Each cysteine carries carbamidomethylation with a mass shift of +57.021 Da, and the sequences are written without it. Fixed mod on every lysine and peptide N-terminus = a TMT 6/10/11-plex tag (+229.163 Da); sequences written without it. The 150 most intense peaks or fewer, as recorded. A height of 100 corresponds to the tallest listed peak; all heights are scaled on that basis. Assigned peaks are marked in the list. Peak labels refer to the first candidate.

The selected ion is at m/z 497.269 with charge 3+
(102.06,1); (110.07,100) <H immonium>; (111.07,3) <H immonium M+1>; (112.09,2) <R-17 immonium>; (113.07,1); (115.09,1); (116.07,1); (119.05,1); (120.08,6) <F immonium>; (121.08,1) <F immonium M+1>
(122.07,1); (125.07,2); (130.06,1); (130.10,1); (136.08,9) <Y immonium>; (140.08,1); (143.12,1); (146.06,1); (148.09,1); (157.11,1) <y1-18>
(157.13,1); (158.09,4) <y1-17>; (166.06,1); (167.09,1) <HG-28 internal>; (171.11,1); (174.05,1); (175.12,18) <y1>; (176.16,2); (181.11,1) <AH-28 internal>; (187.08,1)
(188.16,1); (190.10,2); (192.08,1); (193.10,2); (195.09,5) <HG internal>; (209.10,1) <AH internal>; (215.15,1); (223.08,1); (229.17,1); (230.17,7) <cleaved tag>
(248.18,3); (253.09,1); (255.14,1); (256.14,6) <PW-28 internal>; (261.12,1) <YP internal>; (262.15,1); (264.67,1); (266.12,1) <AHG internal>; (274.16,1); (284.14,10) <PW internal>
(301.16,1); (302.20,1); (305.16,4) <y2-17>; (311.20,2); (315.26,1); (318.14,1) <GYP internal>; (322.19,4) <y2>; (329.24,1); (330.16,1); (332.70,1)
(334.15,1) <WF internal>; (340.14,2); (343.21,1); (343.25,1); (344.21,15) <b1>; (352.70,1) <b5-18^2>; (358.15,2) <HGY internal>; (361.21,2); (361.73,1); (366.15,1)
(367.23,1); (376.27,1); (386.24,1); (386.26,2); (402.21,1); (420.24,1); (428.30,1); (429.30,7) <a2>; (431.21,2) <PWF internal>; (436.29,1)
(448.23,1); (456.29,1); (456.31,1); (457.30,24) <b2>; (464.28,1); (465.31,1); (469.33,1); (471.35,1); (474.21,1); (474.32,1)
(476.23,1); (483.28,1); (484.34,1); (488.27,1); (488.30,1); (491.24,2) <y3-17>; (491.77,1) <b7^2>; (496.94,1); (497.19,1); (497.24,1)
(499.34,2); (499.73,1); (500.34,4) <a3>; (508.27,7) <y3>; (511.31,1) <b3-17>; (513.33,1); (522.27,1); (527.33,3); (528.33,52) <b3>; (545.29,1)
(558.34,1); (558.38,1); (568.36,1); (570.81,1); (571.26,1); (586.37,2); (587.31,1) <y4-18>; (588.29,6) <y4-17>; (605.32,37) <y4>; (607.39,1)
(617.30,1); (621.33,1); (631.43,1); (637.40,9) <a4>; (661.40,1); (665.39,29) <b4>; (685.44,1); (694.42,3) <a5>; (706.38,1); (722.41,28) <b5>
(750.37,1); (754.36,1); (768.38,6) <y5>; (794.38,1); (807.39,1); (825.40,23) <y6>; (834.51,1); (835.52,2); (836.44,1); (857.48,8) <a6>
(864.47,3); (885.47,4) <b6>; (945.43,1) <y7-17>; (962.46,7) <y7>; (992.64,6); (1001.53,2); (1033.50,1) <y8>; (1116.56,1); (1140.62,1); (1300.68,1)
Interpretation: NLAHGYPWFR
Estimated confidence: 0.99
Modifications: only the fixed ones
Backbone bonds with an ion: 9 of 9
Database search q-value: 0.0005
Precursor neutral mass: 1488.785 Da
Order not shown by the fragments: none

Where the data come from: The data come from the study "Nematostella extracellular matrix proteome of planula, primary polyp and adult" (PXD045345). Species of origin: Nematostella vectensis. Recorded for this sample: material: decellularized mesoglea (extracellular matrix). The digestion used trypsin. MS/MS acquired on Q Exactive.